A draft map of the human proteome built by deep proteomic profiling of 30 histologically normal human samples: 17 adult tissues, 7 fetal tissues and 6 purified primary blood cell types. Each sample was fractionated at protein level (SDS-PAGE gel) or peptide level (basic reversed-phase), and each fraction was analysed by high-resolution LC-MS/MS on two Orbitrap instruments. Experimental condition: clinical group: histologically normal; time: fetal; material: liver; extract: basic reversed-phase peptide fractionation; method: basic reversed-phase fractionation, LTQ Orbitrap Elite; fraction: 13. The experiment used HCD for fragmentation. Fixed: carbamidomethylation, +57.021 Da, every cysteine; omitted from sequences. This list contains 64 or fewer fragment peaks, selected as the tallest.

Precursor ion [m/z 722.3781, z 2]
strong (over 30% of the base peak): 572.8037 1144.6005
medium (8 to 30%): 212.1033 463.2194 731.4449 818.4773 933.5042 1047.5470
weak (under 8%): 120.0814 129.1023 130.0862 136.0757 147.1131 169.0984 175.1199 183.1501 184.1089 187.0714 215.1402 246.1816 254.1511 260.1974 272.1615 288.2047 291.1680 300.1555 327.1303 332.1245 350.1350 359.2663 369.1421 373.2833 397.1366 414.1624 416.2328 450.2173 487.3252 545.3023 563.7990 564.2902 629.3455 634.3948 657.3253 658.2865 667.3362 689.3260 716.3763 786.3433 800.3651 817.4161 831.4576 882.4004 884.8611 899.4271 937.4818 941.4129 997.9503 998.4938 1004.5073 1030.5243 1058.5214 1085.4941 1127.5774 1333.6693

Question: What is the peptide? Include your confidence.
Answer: ADIPNDSPFQIVK, probability 99%

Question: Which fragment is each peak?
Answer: 572.8037 y10++, 1144.6005 y10+, 1047.5470 y9+, 731.4449 y6+, 933.5042 y8+, 818.4773 y7+, 212.1033 PN internal, 564.2902 y10-NH3++, 629.3455 y11++, 414.1624 PNDS internal, 246.1816 y2+, 327.1303 PND internal, 147.1131 y1+, 129.1023 y1-H2O+, 563.7990 y10-H2O++, 187.0714 b2+, 359.2663 y3+, 300.1555 b3+, 130.0862 y1-NH3+, 184.1089 PN-CO internal, 120.0814 F immonium, 1127.5774 y10-NH3+, 487.3252 y4+, 634.3948 y5+, 272.1615 a3+, 658.2865 PNDSPF internal, 1030.5243 y9-NH3+, 1085.4941 b10+

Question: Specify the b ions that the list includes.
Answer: b2, b3 and b10.

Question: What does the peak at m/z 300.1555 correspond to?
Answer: The identity of the m/z 300.1555 peak is b3+: the first 3 residues (ADI), charge 1+.

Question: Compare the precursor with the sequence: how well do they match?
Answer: A theoretical m/z of 722.3775 puts the error at +0.8 ppm.

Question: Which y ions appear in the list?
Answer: y1, y2, y3, y4, y5, y6, y7, y8, y9, y10 and y11.